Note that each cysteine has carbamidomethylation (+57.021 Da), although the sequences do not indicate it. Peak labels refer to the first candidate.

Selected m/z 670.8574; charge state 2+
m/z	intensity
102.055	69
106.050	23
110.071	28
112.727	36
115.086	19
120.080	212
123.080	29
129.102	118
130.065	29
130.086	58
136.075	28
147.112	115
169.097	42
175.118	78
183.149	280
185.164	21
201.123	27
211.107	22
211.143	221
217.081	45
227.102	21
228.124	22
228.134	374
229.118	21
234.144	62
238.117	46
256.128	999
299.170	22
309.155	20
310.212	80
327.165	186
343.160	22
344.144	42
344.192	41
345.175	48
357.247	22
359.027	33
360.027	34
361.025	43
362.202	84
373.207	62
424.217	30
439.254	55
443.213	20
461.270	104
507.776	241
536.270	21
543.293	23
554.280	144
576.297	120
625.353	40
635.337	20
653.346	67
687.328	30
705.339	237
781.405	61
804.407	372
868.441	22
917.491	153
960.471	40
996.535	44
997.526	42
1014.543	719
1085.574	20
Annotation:
  102.055 imm(E)
  129.102 y1-H2O
  130.086 y1-NH3
  147.112 y1
  169.097 internal-AP
  183.149 internal-PL-CO
  201.123 internal-VE-CO
  211.107 internal-VE-H2O
  211.143 internal-PL
  228.134 a2
  229.118 internal-VE
  234.144 y2
  238.117 b2-H2O
  256.128 b2
  299.170 a3
  309.155 b3-H2O
  310.212 internal-PLV
  327.165 b3
  343.160 internal-DVQ
  344.144 internal-VED
  344.192 y3-H2O
  345.175 y3-NH3
  362.202 y3
  424.217 b4
  439.254 internal-PLVE
  443.213 internal-VEDV
  461.270 y4
  507.776 y9++
  543.293 y10++
  554.280 internal-PLVED
  576.297 y5
  653.346 internal-PLVEDV
  687.328 y6-H2O
  705.339 y6
  804.407 y7
  917.491 y8
  996.535 y9-H2O
  997.526 y9-NH3
  1014.543 y9
  1085.574 y10
Proposed peptide: (+27.99)-NLAPLVEDVQSK
Confidence: 85%
PTMs: formylation on the N-terminus | Monoisotopic mass: 1339.6983 Da | Intensity explained: 85% | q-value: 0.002 | Protein match: Apolipoprotein A-IV (Apoa4, P06728) | Order not fixed by the main ion series: N1-L2

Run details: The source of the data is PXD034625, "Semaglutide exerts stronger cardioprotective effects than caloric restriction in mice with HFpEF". The material is from Mus musculus. Experimental condition: material: blood plasma. Cleaved with trypsin. Fragmentation technique: HCD.